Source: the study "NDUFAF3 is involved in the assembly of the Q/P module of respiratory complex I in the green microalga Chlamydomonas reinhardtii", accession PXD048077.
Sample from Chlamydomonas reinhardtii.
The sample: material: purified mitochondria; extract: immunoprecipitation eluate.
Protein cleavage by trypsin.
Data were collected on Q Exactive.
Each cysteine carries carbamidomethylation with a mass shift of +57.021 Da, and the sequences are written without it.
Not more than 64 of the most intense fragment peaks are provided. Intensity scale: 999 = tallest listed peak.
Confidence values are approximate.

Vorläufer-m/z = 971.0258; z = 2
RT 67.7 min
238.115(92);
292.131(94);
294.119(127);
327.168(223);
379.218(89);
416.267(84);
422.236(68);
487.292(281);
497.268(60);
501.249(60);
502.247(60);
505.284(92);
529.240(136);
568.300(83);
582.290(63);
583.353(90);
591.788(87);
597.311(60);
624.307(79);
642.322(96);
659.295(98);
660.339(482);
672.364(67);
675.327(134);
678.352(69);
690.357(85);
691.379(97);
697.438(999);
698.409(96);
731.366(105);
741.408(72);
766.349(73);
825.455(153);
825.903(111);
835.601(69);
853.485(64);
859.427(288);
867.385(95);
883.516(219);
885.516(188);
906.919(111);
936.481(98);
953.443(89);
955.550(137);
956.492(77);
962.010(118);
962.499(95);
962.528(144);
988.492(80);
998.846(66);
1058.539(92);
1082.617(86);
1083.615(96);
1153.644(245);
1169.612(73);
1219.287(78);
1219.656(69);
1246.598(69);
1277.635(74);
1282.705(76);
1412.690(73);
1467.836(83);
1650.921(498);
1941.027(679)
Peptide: YGAPSAIQAQAWPIALAGR - fairly high, 90%
Modified residues: none; Molecular formula: C89H137N25O24; Mass error: +5.3 ppm; Share of listed intensity explained: 44%; Measured neutral mass: 1940.037 Da; Order taken from the database: Y1-A3, P4-I7, Q10-A11, P13-I14, L16-R19
Peaks accounted for: b3 (292.131), int. APSA (327.168), y4 (416.267), y5 (487.292), b6-H2O (529.240), y6-NH3 (583.353), b7-H2O (642.322), b7 (660.339), y7 (697.438), y16(2+) (825.455), b9 (859.427), y8 (883.516), precursor-H2O(2+) (962.010), precursor-NH3(2+) (962.499), b11 (1058.539), y10 (1082.617), y10 M+1 (1083.615), y11 (1153.644)